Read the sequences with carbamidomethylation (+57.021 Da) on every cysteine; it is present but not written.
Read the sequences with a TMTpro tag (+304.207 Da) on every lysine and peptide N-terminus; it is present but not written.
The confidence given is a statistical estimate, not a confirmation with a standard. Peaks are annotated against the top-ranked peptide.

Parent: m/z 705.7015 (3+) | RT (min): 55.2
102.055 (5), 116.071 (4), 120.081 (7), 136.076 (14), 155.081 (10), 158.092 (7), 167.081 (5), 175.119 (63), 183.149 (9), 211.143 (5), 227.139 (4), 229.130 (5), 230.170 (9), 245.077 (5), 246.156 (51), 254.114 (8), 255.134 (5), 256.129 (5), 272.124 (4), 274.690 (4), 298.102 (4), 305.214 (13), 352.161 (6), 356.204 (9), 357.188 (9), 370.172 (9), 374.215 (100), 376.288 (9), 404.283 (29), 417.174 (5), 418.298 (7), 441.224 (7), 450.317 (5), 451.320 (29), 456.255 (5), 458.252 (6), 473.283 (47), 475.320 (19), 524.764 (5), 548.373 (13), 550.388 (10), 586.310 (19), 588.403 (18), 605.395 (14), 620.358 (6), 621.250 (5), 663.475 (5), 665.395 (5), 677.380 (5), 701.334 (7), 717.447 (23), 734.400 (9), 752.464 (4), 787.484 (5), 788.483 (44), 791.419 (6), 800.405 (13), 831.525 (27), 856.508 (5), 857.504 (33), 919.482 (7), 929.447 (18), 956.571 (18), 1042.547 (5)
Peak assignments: 451.320 (y1) | 548.373 (y2) | 274.690 (y2^2) | 605.395 (y3) | 752.464 (y4) | 418.298 (b1) | 620.358 (b3) | 677.380 (b4) | 734.400 (b5) | 791.419 (b6) | 919.482 (b7) | 102.055 (E immonium) | 120.081 (F immonium) | 305.214 (cleaved tag)
Top candidate: ISDGGGQEADEFGPK (confidence 90%)
PTMs: only the fixed ones
Precursor mass error: +2.3 ppm
Matched intensity: 15%

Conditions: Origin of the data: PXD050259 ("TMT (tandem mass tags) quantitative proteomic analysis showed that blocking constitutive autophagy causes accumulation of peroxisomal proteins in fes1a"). Biological source: Arabidopsis thaliana. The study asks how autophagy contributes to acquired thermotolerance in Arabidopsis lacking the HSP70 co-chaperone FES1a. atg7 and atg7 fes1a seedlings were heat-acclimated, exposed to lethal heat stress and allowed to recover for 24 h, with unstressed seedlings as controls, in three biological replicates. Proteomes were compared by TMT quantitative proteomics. Proteolysis: trypsin. These are HCD spectra acquired on Q Exactive HF.